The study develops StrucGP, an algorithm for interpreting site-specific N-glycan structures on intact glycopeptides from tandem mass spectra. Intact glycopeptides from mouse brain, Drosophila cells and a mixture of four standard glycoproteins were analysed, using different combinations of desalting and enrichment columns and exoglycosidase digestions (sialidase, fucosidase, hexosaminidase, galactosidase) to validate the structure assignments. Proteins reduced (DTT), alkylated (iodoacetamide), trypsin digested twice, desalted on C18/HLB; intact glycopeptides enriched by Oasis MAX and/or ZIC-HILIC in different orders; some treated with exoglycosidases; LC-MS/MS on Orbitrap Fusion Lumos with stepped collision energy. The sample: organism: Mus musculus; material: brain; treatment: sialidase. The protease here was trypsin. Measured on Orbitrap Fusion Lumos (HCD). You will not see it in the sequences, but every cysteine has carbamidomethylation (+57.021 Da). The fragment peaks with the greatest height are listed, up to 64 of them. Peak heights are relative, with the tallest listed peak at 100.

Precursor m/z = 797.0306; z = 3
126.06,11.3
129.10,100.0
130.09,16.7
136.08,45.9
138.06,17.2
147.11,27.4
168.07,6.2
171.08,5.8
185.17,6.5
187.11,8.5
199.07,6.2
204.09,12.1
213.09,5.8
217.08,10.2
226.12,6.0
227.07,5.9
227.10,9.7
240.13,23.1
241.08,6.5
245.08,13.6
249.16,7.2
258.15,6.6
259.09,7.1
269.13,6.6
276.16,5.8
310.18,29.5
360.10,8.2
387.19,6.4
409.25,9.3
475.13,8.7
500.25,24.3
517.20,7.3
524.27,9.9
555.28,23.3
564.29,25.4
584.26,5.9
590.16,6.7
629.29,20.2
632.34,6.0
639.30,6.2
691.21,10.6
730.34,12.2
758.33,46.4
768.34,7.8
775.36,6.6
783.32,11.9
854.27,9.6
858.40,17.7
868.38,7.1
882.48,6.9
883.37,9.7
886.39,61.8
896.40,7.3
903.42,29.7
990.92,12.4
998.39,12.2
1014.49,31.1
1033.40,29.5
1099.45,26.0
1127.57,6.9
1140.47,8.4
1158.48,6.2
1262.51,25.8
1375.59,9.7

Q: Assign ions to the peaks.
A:
y1 +K 147.11
y2 +Y 310.18
y3 +V 409.25
y4 +D 524.27
y5 +D 639.30
y6 +E 768.34
y7 +D 883.37
y8 +D 998.39
y9 +T 1099.45
y10 +Y 1262.51
y11 +L 1375.59
b4 500.25
b5 +E 629.29
b6 +E 758.33
b7 +Q 886.39
b8 +K 1014.49
b9 +L 1127.57
b9++ 564.29
b16++ 990.92
y1-H2O 129.10
y1-NH3 130.09
b2-NH3 269.13
b7-H2O 868.38
b9-H2O++ 555.28
a6 730.34
a7 858.40
internal-TD-H2O 199.07
internal-TD 217.08
internal-DE-H2O 227.07
internal-EE-H2O 241.08
internal-DE 245.08
internal-EE 259.09
internal-DDE 360.10
internal-DDED 475.13
imm. Y 136.08

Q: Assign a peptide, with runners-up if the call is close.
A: ERVDEEQKLYTDDEDDVYK
ID confidence: 0.99

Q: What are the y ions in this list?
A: y1, y2, y3, y4, y5, y6, y7, y8, y9, y10 and y11.